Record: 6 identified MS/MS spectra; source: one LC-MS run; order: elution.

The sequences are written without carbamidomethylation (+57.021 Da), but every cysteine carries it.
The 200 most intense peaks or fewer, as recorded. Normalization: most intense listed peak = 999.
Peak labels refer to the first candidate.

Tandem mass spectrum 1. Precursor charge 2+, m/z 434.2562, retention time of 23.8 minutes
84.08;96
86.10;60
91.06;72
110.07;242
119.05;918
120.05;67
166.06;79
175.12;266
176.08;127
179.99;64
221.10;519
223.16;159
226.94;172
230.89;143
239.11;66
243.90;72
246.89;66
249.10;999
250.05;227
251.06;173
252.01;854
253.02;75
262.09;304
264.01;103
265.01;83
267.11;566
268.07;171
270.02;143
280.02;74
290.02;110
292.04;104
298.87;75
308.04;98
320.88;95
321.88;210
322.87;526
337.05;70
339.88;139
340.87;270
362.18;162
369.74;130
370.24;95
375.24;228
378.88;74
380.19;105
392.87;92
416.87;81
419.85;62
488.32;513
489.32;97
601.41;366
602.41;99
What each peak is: y1 = 175.12, y3 = 375.24, y4 = 488.32, y5 = 601.41, y6^2 = 369.74, b2 = 267.11, b3 = 380.19, b2-H2O = 249.10, b3-H2O = 362.18, a2 = 239.11, imm. L/I = 86.10, imm. H = 110.07, y6^2+i = 370.24, y4+i = 489.32, y5+i = 602.41
Best match: EHILLSR
Estimated probability: 0.99
Calculated monoisotopic mass: 866.4974 Da | Precursor neutral mass: 866.498 Da | Residues whose order the peaks leave open: L5-S6

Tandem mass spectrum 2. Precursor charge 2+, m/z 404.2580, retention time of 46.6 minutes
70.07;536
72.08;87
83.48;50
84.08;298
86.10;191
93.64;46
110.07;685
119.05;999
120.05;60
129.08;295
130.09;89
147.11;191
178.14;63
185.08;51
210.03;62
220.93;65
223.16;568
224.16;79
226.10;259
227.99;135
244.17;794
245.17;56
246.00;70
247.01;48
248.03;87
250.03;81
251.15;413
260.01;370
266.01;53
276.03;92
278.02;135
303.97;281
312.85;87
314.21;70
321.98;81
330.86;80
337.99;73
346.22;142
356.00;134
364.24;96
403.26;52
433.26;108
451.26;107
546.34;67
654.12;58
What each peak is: y1 = 147.11, y2 = 244.17, b2 = 251.15, b3 = 364.24, b4 = 451.26, b3-H2O = 346.22, b4-H2O = 433.26, b5-H2O = 546.34, a2 = 223.16, internal ILS = 314.21, imm. P = 70.07, imm. K-NH3 = 84.08, imm. L/I = 86.10, imm. H = 110.07, a2+i = 224.16, y2+i = 245.17
Best match: HILSLPK
Estimated probability: 0.95
Calculated monoisotopic mass: 806.5014 Da | Precursor neutral mass: 806.501 Da | Residues whose order the peaks leave open: H1-I2

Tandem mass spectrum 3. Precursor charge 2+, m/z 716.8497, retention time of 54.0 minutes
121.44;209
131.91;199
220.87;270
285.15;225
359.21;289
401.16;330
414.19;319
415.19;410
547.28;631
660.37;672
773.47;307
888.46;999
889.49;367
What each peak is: y3 = 359.21, y5 = 547.28, y6 = 660.37, y8 = 888.46
Best match: SDDNIDLISTPSR
Estimated probability: 0.90
Calculated monoisotopic mass: 1431.6842 Da | Precursor neutral mass: 1431.685 Da | Residues whose order the peaks leave open: S1-I5, D6-L7, S9-T10, P11-R13

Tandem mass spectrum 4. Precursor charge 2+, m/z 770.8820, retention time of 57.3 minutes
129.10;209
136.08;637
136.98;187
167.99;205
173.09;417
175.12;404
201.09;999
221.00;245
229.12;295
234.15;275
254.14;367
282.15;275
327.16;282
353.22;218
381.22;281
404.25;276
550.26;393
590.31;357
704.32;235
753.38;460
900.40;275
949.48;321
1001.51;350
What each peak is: y2 = 234.15, y4 = 404.25, y6 = 590.31, y7 = 753.38, y8 = 900.40, b2 = 201.09, y1-H2O = 129.10, b3-H2O = 282.15, b4-H2O = 381.22, a2 = 173.09, imm. Y = 136.08
Best match: EAVVEIM[+15.9949]YGEGISK
Estimated probability: 0.90
Calculated monoisotopic mass: 1539.7491 Da | Precursor neutral mass: 1539.749 Da | Residues whose order the peaks leave open: E1-A2, V3-I6, G9-E10, G11-I12, S13-K14

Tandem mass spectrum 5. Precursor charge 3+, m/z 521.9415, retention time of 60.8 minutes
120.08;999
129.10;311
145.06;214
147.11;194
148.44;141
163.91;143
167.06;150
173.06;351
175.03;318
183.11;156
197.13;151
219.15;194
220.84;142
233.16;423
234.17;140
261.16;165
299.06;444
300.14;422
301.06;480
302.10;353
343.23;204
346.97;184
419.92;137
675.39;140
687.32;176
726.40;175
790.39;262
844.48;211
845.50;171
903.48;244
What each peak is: y1 = 147.11, y3 = 343.23, y6 = 675.39, y8 = 903.48, b2 = 173.06, b3 = 302.10, y1-H2O = 129.10, a2 = 145.06, imm. F = 120.08
Best match: DGEVFILDM[+15.9949]GKPVK
Estimated probability: 0.90
Calculated monoisotopic mass: 1562.8014 Da | Precursor neutral mass: 1562.803 Da | Residues whose order the peaks leave open: D1-G2, V4-I6, L7-D8, M9-K11, P12-V13

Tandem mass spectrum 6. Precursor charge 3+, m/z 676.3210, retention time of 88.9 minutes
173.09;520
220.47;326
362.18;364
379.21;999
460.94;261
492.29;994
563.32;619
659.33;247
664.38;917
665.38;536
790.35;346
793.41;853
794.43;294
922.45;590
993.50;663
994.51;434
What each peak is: y3 = 379.21, y4 = 492.29, y5 = 563.32, y6 = 664.38, y7 = 793.41, y8 = 922.45, y9 = 993.50, y3-NH3 = 362.18, internal TA = 173.09, y6+i = 665.38, y9+i = 994.51
Best match: ITDEELMAMAEETAIFGR
Estimated probability: 0.90
Calculated monoisotopic mass: 2025.9387 Da | Precursor neutral mass: 2025.941 Da | Residues whose order the peaks leave open: I1-M9, F16-R18

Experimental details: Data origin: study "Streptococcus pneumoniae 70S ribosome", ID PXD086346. Source organism: Streptococcus pneumoniae TIGR4. The study checks for ribosomal protein bL27 and its N-terminal processing in purified 70S ribosomes of Streptococcus pneumoniae. Ribosomes from wild-type TIGR4 are compared with those from a TIGR4 mutant lacking the Prp protease, one run each. Cleavage enzyme: trypsin. Instrument | Q Exactive HF.